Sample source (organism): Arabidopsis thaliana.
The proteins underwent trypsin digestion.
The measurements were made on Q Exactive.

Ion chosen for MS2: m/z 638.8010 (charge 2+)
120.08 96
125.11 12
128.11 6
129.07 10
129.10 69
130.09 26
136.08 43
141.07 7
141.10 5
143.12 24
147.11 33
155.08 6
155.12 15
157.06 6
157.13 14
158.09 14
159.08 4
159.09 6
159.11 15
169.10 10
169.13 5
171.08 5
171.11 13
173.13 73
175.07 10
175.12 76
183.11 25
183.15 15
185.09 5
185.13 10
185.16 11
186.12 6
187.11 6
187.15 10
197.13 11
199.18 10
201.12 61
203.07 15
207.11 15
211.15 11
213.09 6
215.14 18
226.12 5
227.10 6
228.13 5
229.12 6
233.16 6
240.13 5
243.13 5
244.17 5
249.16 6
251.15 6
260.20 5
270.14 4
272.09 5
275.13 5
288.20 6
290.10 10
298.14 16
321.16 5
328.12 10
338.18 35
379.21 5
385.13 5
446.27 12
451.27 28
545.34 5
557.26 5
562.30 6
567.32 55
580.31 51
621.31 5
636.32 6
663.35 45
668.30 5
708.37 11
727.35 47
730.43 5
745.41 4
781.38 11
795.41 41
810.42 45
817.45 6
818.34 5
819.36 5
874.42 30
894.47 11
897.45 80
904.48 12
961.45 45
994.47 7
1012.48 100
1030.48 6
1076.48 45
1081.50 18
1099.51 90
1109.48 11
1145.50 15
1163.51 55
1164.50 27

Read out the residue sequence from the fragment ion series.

With a charge of 2+, the precursor at m/z 638.8010 amounts to 1275.587 Da as a neutral molecule.

y series read C-terminus first; origin at water plus a proton (19.018):
y1 175.12: +156.10 = R
y2 338.18: +163.06 = Y
y3 451.27: +113.09 = L/I
y4 580.31: +129.04 = E
y5 727.35: +147.04 = M(+15.99)
y6 874.42: +147.07 = F
y7 961.45: +87.03 = S
y8 1076.48: +115.03 = D
y9 1163.51: +87.03 = S
What is left from the last y ion to MH+: 113.08 = L/I

Match: LSDSFM(+15.99)ELYR, calculated mass 1275.581 Da. Telling L from I takes more than these masses.

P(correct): 99%
Fragment annotation: 120.08 imm(F) | 136.08 imm(Y) | 158.09 y1-17 | 173.13 a2 | 175.12 y1 | 183.11 b2-18 | 201.12 b2 | 272.09 internal SDS-18 | 290.10 internal SDS | 298.14 b3-18 | 321.16 y2-17 | 338.18 y2 | 451.27 y3 | 562.30 y4-18 | 580.31 y4 | 663.35 y5-64 | 727.35 y5 | 810.42 y6-64 | 874.42 y6 | 897.45 y7-64 | 961.45 y7 | 1012.48 y8-64 | 1076.48 y8 | 1099.51 y9-64 | 1145.50 y9-18 | 1163.51 y9